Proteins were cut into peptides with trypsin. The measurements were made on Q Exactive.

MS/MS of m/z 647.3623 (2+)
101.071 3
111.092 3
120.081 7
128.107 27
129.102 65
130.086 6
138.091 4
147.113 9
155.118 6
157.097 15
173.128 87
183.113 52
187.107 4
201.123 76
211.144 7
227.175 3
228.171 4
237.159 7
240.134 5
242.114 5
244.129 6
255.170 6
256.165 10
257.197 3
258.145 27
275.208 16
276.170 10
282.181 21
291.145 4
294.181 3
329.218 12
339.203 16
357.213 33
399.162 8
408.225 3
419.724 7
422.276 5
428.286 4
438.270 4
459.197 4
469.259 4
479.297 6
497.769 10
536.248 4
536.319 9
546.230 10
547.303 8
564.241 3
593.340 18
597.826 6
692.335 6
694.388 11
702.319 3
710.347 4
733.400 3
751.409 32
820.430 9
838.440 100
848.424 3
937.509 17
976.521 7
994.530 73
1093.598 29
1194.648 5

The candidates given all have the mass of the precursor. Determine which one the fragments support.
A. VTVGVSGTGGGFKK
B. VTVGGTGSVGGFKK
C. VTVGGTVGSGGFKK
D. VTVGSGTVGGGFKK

It is A, VTVGVSGTGGGFKK.

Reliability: near certain
Peak assignments: 838.44 [y9] | 173.13 [a2] | 201.12 [b2] | 994.53 [y11] | 129.10 [y1-18] | 183.11 [b2-18] | 357.21 [b4] | 751.41 [y8] | 1093.60 [y12] | 258.15 [internal-TVG] | 282.18 [b3-18] | 593.34 [y6] | 937.51 [y10] | 275.21 [y2] | 339.20 [b4-18] | 157.10 [internal-VG] | 329.22 [a4] | 694.39 [y7] | 256.17 [internal-VGV] | 276.17 [internal-FK] | 497.77 [y11(2+)] | 147.11 [y1] | 820.43 [y9-18] | 536.32 [y5] | 547.30 [y12(2+)] | 976.52 [y11-18] | 120.08 [F immonium] | 419.72 [y9(2+)] | 244.13 [internal-GVS] | 597.83 [y13(2+)] | 479.30 [y4] | 130.09 [y1-17] | 422.28 [y3] | 1194.65 [y13] | 240.13 [internal-TVG-18] | 187.11 [internal-VS] | 469.26 [y10(2+)] | 438.27 [b5-18] | 257.20 [y2-18] | 733.40 [y8-18]